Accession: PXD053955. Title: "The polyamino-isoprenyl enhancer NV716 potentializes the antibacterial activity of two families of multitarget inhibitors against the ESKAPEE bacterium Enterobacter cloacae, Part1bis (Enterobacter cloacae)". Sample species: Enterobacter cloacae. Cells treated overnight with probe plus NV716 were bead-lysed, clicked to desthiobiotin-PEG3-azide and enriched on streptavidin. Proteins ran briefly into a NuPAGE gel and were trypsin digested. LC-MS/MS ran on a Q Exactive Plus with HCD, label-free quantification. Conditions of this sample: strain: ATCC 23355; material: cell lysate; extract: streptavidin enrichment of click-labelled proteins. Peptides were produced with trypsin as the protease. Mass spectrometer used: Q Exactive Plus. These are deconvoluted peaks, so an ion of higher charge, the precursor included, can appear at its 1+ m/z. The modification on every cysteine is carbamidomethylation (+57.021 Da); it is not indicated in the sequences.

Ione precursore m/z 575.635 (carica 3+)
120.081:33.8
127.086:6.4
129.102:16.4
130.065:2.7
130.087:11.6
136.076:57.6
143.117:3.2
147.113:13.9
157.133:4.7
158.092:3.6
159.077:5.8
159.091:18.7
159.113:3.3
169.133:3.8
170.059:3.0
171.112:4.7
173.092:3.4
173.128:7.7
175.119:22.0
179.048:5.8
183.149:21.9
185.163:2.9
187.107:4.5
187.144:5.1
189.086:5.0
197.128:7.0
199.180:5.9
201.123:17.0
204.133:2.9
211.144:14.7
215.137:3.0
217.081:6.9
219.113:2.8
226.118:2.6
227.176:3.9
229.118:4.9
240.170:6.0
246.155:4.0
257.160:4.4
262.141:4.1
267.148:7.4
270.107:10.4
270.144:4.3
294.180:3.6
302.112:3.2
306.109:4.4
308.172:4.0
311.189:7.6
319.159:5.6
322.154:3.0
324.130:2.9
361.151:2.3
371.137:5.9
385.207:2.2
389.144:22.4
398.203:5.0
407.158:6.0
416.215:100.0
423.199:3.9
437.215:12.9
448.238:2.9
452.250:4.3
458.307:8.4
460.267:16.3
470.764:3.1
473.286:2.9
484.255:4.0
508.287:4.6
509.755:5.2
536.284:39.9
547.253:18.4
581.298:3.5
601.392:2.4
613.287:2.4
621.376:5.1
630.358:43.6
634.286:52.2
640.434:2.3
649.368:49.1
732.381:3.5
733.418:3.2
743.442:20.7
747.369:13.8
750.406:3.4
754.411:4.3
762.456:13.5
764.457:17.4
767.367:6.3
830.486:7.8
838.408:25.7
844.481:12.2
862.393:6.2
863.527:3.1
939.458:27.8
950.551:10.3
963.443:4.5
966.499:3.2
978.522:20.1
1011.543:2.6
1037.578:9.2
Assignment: LDAHVLITDLSMPGDK - very strong, 99%
Mods: none
Calculated mass: 1723.8815 Da
Matched intensity: 42%
Protein: Transcriptional regulatory protein RcsB (rcsB, A0A0M2G8T8)
Position in protein: 48-63
Protein's organism: Enterobacter cloacae
Neutral mass: 1723.883 Da
Order taken from the database: L1-D2, A3-H4
Peak labels:
y1-H2O: 129.10
y1-NH3: 130.09
y1: 147.11
a2: 201.12
b4^2+: 219.11
b2: 229.12
y2: 262.14
PGD internal: 270.11
AHV internal: 308.17
y3: 319.16
DAH internal: 324.13
y4-H2O: 398.20
y4: 416.22
DAHV internal: 423.20
b4: 437.22
a5: 508.29
b5: 536.28
y5: 547.25
a6: 621.38
y6: 634.29
b6: 649.37
b14^2+: 732.38
y7: 747.37
b7: 762.46
y8: 862.39
y9: 963.44
b9: 978.52